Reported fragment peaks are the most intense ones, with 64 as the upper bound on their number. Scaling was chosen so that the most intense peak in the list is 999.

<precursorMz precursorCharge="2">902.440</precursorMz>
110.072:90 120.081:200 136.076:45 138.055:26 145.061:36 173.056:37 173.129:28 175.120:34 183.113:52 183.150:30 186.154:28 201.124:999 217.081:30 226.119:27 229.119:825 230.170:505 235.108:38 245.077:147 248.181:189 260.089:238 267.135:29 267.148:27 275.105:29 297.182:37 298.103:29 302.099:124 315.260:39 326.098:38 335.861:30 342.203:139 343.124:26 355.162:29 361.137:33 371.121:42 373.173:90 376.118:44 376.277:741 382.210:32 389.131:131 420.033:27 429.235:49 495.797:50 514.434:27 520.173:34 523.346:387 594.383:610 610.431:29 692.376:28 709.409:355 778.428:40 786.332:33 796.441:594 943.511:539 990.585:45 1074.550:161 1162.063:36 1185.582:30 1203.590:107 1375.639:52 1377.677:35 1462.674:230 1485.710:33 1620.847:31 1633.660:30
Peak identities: 376.277 = y1 +K(+229.16) | 523.346 = y2 +F | 594.383 = y3 +A | 709.409 = y4 +D | 796.441 = y5 +S | 943.511 = y6 +F | 1074.550 = y7 +M | 1203.590 = y8 +E | 1375.639 = y10 +GD | 1462.674 = y11 +S | 229.119 = b2 +DL | 342.203 = b3 +I | 429.235 = b4 +S | 692.376 = y4-NH3 | 778.428 = y5-H2O | 1185.582 = y8-H2O | 201.124 = a2 | 145.061 = int(SG) | 173.056 = int(GD) | 217.081 = int(DE-CO) | 235.108 = int(FS) | 245.077 = int(DE) | 260.089 = int(SGD) | 302.099 = int(GDE) | 373.173 = int(ISGD) | 376.118 = int(DEM) | 389.131 = int(SGDE) | 120.081 = imm. F | 230.170 = intact tag
Putative peptide: DLISGDEMFSDAFK(+229.16)
Conf.: very high
Modifications: a TMT 6/10/11-plex tag on K14
Cleavages seen: 11 of 13
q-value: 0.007
Species: Oreochromis niloticus

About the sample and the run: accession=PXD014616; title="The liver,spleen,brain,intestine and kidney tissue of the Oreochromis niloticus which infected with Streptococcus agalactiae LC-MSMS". Taxon: Oreochromis niloticus niloticus. Sample conditions: fraction: 5. Cleaved with trypsin. Setup: Q Exactive, HCD.